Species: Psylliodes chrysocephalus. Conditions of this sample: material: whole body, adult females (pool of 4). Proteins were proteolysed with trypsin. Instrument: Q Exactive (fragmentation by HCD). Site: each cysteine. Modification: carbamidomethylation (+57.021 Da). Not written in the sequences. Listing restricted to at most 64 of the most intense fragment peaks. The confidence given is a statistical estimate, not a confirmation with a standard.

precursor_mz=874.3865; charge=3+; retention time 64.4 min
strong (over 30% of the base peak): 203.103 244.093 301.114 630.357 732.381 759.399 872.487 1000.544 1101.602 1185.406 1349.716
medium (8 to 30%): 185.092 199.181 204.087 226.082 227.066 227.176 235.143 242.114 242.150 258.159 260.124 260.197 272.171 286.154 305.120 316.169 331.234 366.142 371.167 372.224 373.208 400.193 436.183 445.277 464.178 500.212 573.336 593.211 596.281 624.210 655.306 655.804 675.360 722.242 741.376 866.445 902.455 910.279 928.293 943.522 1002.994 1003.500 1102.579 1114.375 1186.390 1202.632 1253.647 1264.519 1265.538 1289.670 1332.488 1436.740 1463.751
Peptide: DQGYCGSCWAFSTTGALEGQNAIK - very strong, 99%
Modified residues: only the fixed ones; Theoretical neutral mass: 2620.1322 Da; Intensity explained: 62%; Cleavages seen: 18 of 23; Order taken from the database: D1-Q2, G6-C8, I23-K24
Matched peaks: 759.399 is y7 | 1000.544 is y10 | 630.357 is y6 | 872.487 is y8 | 301.114 is b3 | 244.093 is b2 | 203.103 is TT internal | 1185.406 is b10 | 943.522 is y9 | 1289.670 is y13 | 445.277 is y4 | 464.178 is b4 | 436.183 is a4 | 1202.632 is y12 | 260.197 is y2 | 928.293 is b8 | 242.114 is TTG-H2O internal | 573.336 is y5 | 227.066 is b2-NH3 | 260.124 is TTG internal | 1332.488 is b11 | 331.234 is y3 | 1436.740 is y14 | 624.210 is b5 | 226.082 is b2-H2O | 1114.375 is b9 | 185.092 is TT-H2O internal | 371.167 is GQNA internal | 910.279 is b8-H2O | 242.150 is GAL internal